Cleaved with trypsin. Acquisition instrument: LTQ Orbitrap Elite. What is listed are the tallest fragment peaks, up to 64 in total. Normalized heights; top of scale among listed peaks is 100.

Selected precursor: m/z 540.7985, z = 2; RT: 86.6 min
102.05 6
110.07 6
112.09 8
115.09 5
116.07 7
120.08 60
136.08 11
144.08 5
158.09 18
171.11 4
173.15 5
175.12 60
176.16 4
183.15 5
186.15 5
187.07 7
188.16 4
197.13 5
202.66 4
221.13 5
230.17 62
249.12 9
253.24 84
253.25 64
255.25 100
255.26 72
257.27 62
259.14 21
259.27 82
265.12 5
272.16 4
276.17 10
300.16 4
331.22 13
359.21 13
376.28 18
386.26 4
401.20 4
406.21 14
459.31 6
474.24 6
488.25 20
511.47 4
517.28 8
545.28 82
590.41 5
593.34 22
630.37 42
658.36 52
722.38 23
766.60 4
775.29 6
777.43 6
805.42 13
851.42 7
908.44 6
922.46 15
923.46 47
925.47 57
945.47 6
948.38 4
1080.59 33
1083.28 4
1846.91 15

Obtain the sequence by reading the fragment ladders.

Taking the precursor at m/z 540.7985 with its charge of 2+, we get a neutral mass of 1079.582 Da.

From the C-terminus, the y series, with water plus one proton (19.018) as its origin:
y1 175.12: +156.10 = R
y2 276.17: +101.05 = T
y? 593.34: +317.17 = a gap, not read here
y? 722.38: +129.04 = E
The gap from the last y ion to the whole peptide (MH+) is 358.21, which corresponds to E with the terminal +229.16

Reading the b ions from the N-terminus, with a proton (1.007) as the start:
b1 359.21: +358.20 = E with the terminal +229.16
b2 488.25: +129.04 = E
b3 545.28: +57.03 = G
b4 658.36: +113.08 = L/I
b5 805.42: +147.06 = F
Interval from the last b ion to the full peptide (MH+ less H2O): 257.16 = a gap consistent with R + T

Match: [+229.1629]-EEGIFTR, calculated mass 1079.581 Da. The masses do not tell L from I, so that choice is not read from the ladders.

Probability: 99%
Fragment ions: {"imm(E)": 102.05, "imm(R-NH3)": 112.09, "imm(F)": 120.08, "y1-NH3+": 158.09, "y1+": 175.12, "cleaved tag": 230.17, "y2-NH3+": 259.14, "y2+": 276.17, "int EGI": 300.16, "a1+": 331.22, "b1+": 359.21, "y3-NH3+": 406.21, "b2+": 488.25, "a3+": 517.28, "b3+": 545.28, "y5+": 593.34, "a4+": 630.37, "b4+": 658.36, "y6+": 722.38, "a5+": 777.43, "b5+": 805.42, "prec+": 1080.59}